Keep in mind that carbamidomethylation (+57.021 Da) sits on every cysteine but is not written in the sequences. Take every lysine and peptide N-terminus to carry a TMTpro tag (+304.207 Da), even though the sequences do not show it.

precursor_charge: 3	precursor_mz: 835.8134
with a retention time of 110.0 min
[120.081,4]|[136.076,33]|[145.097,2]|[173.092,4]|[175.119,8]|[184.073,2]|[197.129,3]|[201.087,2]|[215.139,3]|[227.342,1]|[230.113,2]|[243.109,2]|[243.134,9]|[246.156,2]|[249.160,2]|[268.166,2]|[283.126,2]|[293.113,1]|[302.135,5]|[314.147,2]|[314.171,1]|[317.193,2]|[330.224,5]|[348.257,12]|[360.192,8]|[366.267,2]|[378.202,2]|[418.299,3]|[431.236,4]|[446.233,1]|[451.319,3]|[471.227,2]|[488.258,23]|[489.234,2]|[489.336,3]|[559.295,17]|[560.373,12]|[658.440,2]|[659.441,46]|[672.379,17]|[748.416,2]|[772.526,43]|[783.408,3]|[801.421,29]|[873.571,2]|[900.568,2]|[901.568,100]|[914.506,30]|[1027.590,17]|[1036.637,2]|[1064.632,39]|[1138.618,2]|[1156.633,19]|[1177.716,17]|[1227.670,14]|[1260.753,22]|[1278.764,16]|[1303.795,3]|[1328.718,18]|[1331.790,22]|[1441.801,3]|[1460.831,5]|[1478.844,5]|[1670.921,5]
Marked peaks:
175.119: y1+ +R
246.156: y2+ +A
317.193: y3+ +A
431.236: y4+ +N
488.258: y5+ +G
559.295: y6+ +A
672.379: y7+ +L
801.421: y8+ +E
914.506: y9+ +L
1027.590: y10+ +I
1156.633: y11+ +E
1227.670: y12+ +A
1328.718: y13+ +T
1441.801: y14+ +L
418.299: b1+ +L
489.336: b2+ +A
560.373: b3+ +A
659.441: b4+ +V
772.526: b5+ +L
901.568: b6+ +E
1064.632: b7+ +Y
1177.716: b8+ +L
1278.764: b9+ +T
1478.844: b11+ +AE
471.227: y5-NH3+
783.408: y8-H2O+
1138.618: y11-H2O+
1260.753: b9-H2O+
1331.790: b10-H2O+
1460.831: b11-H2O+
873.571: a6+
1036.637: a7+
145.097: int TA-CO
173.092: int TA
197.129: int LT-H2O
201.087: int AE
215.139: int LT
243.109: int AGN
243.134: int LE
293.113: int EY
302.135: int TAE
314.147: int AGNA
314.171: int AEI
360.192: int YLT-H2O
378.202: int YLT
136.076: immonium Y
Proposed sequence: LAAVLEYLTAEILELAGNAAR
Match probability: 0.99
Alternative assignments: none in contention
Modified residues: only the fixed ones
Molecular formula: C107[13C]7H190N26[15N]2O34
Monoisotopic mass: 2504.4175 Da
Precursor error: +0.4 ppm
Bond coverage: 20 of 20
Peptide ends: one end was not made by the enzyme
Order not shown by the fragments: none

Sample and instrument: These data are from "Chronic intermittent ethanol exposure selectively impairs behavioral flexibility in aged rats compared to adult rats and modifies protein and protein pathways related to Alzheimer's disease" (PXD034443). Sampled organism(s): Rattus norvegicus. Recorded for this sample: material: hippocampus; time: young adult (8 weeks old at start); tmt mix: ethanol gavage and water gavage rats; fraction: 10. Enzyme: trypsin. Acquisition was done on Q Exactive HF.